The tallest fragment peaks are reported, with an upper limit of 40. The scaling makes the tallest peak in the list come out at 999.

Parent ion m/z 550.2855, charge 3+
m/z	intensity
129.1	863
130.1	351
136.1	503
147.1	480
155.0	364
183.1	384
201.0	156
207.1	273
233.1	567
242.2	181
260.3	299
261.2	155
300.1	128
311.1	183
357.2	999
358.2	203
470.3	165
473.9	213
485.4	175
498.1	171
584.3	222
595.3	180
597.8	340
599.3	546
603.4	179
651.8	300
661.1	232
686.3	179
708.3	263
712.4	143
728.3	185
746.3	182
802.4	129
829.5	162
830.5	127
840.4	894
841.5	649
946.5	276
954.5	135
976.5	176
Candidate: EAQDTKFTEEIPLK
Confidence: high
Could also be: n/a
Modifications: none | Theoretical neutral mass: 1647.8356 Da | Mass error: -0.5 ppm | Share of listed intensity explained: 49% | Backbone bonds with an ion: 11 of 13 | Residues the ladder does not order: E1-A2, T5-K6
Fragment ions: y1 at 147.1; y2 at 260.3; y3 at 357.2; y4 at 470.3; y5 at 599.3; y5²⁺ at 300.1; y6 at 728.3; y7 at 829.5; y8 at 976.5; y10²⁺ at 603.4; y11²⁺ at 661.1; b2 at 201.0; y1-H2O at 129.1; y2-H2O at 242.2; y11-H2O²⁺ at 651.8; b2-H2O at 183.1; b3-H2O at 311.1; b12-H2O²⁺ at 686.3; y3 M+1 at 358.2

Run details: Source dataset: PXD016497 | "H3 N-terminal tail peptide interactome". The sample analysed here came from Xenopus laevis. Sample conditions: material: egg extract; extract: biotinylated H3.3 N-terminal tail peptide pull-down, streptavidin beads. Cleaved with trypsin. The peptide ions were fragmented by HCD; the mass spectrometer was Orbitrap Fusion. Fragment masses are of low resolution, good to about 0.5 m/z.